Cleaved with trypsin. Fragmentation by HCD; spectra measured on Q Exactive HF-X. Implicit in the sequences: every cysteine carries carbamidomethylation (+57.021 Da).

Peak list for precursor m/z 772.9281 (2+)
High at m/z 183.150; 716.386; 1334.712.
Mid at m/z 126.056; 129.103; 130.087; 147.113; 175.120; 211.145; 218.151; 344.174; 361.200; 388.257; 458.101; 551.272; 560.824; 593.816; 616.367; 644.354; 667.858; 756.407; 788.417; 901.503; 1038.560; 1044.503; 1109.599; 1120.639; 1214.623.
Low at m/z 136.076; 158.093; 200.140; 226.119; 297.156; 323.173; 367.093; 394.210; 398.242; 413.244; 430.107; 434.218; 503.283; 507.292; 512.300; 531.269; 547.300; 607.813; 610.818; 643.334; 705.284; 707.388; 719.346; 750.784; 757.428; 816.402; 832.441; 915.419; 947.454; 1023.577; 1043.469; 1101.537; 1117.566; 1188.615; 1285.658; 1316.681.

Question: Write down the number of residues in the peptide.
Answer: Number of residues: 15.

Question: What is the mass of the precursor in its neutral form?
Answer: Neutral mass: 1543.842 Da; formula: (m/z − 1.00728) × 2.

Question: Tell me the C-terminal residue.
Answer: It is lysine (K).

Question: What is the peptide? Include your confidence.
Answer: IPPQAHLGDLDGLAK
Match confidence: very strong, 99%
Could also be: n/a

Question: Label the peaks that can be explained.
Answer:
- 716.39: y14++
- 1334.71: y13+
- 183.15: a2+
- 667.86: y13++
- 211.15: b2+
- 218.15: y2+
- 388.26: y4+
- 147.11: y1+
- 129.10: y1-H2O+
- 788.42: y8+
- 616.37: y6+
- 901.50: y9+
- 644.35: b6+
- 1109.60: y11+
- 1038.56: y10+
- 1214.62: b12+
- 130.09: y1-NH3+
- 394.21: PPQA internal
- 226.12: PQ internal
- 503.28: y5+
- 607.81: b12++
- 323.17: PPQ internal
- 531.27: PPQAH internal
- 200.14: y2-H2O+
- 434.22: PQAH internal
- 297.16: PQA internal
- 547.30: PQAHL internal
- 507.29: b5+
- 610.82: y12-NH3++

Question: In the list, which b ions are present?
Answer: b2, b5, b6 and b12.